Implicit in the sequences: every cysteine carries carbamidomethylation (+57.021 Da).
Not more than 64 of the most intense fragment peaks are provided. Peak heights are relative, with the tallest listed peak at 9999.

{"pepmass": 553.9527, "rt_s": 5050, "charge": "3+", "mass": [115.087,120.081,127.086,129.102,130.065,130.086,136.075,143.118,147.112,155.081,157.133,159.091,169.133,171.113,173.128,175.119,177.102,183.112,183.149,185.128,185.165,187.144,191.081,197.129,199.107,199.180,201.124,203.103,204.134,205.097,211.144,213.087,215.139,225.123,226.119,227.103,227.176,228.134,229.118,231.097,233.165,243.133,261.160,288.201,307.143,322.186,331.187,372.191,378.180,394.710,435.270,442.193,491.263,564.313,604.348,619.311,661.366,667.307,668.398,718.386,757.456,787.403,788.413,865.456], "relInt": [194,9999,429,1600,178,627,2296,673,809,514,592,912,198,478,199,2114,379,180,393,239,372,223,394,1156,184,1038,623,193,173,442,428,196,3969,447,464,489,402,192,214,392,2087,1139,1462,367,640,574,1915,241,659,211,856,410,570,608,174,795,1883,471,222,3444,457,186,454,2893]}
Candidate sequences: {"TPNEPQLEFILACK": "very high"}
Modified residues: only the fixed ones; Explained intensity: 29%; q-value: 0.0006; Organism: Homo sapiens; Measured neutral mass: 1658.836 Da
Matched peaks: immonium F (120.081), y1-H2O+ (129.102), y1-NH3+ (130.086), y1+ (147.112), a2+ (171.113), b2+ (199.107), y2+ (307.143), y3+ (378.180), b4+ (442.193), y4+ (491.263), y5+ (604.348), b6+ (667.307)

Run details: Organism: Homo sapiens. Sample details: strain: RT-112; material: cultured cells; genotype: HDAC5 overexpression (lentiviral); health: urothelial carcinoma; medium: DMEM GlutaMAX with 10% fetal calf serum. Protease for the digest: trypsin. Acquisition: HCD on Q Exactive.